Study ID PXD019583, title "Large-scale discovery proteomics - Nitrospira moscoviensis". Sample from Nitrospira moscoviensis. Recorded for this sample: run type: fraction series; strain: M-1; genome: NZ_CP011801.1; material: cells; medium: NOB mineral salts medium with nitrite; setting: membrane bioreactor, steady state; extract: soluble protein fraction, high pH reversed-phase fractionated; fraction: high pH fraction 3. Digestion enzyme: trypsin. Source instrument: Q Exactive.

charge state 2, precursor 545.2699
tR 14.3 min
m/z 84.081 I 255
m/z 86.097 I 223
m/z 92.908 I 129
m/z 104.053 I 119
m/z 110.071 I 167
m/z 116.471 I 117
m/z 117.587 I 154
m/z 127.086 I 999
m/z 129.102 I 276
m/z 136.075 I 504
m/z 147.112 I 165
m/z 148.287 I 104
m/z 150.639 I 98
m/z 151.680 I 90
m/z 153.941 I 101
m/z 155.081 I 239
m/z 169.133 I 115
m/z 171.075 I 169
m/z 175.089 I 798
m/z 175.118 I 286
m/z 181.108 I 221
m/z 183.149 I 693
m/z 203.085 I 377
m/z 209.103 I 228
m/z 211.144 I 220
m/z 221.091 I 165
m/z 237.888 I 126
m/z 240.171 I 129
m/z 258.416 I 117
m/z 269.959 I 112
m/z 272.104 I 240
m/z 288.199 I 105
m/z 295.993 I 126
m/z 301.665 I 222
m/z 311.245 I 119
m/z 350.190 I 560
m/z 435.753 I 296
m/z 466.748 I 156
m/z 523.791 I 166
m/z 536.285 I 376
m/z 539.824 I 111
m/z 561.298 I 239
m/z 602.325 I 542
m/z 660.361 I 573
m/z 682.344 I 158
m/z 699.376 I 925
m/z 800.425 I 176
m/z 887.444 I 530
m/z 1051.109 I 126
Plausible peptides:
1. AMSTPPQTTR (prob. 99%)
Elemental formula: C44H76N14O16S; Theoretical neutral mass: 1088.5284 Da; Explained intensity: 37%; Cleavages seen: 5 of 9; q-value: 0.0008; Source protein: Pup--protein ligase (pafA, A0A0K2GG80); Residues: 387-396; Observed mass: 1088.525 Da
Labelled peaks:
699.38	y6
175.09	a2
350.19	y6^2
602.33	y5
887.44	y8
203.09	b2
175.12	y1
272.10	b3-H2O
301.67	y5^2
800.43	y7
682.34	y6-NH3
104.05	Imm-M